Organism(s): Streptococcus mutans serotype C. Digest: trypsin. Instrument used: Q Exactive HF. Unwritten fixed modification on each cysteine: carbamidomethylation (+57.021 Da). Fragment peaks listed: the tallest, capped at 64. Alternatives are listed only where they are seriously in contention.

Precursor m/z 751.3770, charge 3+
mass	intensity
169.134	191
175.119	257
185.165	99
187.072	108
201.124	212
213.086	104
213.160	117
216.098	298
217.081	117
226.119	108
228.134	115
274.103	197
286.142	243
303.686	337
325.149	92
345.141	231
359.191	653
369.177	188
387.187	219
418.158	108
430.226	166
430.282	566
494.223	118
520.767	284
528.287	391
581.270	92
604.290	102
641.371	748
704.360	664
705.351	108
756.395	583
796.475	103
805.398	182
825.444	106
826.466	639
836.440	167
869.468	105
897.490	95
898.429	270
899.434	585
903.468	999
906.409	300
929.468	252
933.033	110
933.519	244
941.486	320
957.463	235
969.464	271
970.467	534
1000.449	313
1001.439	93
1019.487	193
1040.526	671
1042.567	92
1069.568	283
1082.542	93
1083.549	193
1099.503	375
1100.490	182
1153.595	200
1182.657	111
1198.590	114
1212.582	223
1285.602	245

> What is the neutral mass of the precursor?
2251.109 Da, calculated as (m/z − 1.00728) × 3.

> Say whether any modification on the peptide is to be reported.
No modifications to list.

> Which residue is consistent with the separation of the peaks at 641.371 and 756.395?
Gap: 115.024 | Match: aspartate (D) | Residue mass: 115.027

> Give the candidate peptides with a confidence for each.
#1 TDAGVHAYGQVIHFDLPQQR - firm, 98%

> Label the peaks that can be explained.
{"175.12": "y1", "217.08": "b2", "228.13": "internal-AGV", "345.14": "b4", "520.77": "y8(2+)", "528.29": "y4", "581.27": "b6", "641.37": "y5", "756.40": "y6", "836.44": "y14(2+)", "903.47": "y7", "1000.45": "b10", "1040.53": "y8", "1099.50": "b11", "1153.60": "y9", "1212.58": "b12"}

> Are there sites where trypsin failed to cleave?
Missed sites: 0.